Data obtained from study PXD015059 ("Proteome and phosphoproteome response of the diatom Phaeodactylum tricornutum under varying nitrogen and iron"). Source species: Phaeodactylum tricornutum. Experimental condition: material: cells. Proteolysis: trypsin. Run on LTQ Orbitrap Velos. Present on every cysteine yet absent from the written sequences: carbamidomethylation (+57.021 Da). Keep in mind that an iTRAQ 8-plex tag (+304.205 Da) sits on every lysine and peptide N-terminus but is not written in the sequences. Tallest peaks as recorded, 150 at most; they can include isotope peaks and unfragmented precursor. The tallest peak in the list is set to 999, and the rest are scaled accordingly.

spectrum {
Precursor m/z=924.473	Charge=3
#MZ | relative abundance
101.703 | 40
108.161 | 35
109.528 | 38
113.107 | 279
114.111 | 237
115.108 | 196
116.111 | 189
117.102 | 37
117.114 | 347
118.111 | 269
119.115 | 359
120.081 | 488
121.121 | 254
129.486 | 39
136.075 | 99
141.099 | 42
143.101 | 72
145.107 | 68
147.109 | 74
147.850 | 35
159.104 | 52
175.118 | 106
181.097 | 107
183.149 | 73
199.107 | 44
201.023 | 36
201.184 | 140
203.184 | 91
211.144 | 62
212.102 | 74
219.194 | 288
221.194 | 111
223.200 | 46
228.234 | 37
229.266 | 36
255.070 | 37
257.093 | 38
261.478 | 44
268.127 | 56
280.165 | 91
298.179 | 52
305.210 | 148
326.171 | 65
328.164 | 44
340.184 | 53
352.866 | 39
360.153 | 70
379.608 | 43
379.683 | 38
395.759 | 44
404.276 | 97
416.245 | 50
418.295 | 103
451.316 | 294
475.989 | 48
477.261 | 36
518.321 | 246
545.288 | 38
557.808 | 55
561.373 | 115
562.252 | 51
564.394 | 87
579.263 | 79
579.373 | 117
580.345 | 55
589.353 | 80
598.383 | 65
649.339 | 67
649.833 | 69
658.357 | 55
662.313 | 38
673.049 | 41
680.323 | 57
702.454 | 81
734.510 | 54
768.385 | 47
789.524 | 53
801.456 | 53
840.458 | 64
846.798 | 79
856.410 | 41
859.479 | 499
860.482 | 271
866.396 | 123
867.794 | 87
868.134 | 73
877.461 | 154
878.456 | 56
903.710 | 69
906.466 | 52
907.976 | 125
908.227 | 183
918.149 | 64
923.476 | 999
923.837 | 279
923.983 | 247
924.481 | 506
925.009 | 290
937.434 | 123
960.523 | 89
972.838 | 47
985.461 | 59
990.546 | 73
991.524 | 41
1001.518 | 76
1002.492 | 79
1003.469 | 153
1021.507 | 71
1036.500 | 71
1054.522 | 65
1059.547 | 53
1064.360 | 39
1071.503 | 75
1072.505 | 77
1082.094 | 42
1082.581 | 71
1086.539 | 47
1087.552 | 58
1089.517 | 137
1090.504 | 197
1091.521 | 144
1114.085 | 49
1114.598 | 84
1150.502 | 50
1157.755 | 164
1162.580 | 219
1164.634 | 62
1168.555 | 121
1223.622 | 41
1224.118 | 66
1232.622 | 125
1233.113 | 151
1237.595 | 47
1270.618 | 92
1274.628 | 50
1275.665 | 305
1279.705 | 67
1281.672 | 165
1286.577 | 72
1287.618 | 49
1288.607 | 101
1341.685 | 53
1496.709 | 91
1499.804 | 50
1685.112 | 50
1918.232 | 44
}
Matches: {"GQVLEESDLPLSYVAWTPCFR": "99%"}
Modified residues: only the fixed ones; Theoretical neutral mass: 2770.3943 Da; Cleavages seen: 12 of 20; Protein: Serine--tRNA ligase (PTTT1_LOCUS23093, A0A8J9X4W0); Residues: 250-270; Precursor neutral mass: 2770.397 Da; Stretches of unproven order: G1-V3, S7-D8, P10-L11, S12-Y13, P18-F20
Peak assignments: 113.107 -> reporter | 114.111 -> reporter | 115.108 -> reporter | 116.111 -> reporter | 117.102 -> reporter | 117.114 -> reporter | 118.111 -> reporter | 119.115 -> reporter | 121.121 -> reporter | 136.075 -> imm. Y | 175.118 -> y1 | 305.210 -> tag ion | 561.373 -> a3 | 562.252 -> y4-NH3 | 579.263 -> y4 | 589.353 -> b3 | 662.313 -> y5-H2O | 680.323 -> y5 | 702.454 -> b4 | 866.396 -> y6 | 937.434 -> y7 | 960.523 -> b6 | 1036.500 -> y8 | 1162.580 -> b8 | 1275.665 -> b9 | 1286.577 -> y10 | 1496.709 -> y12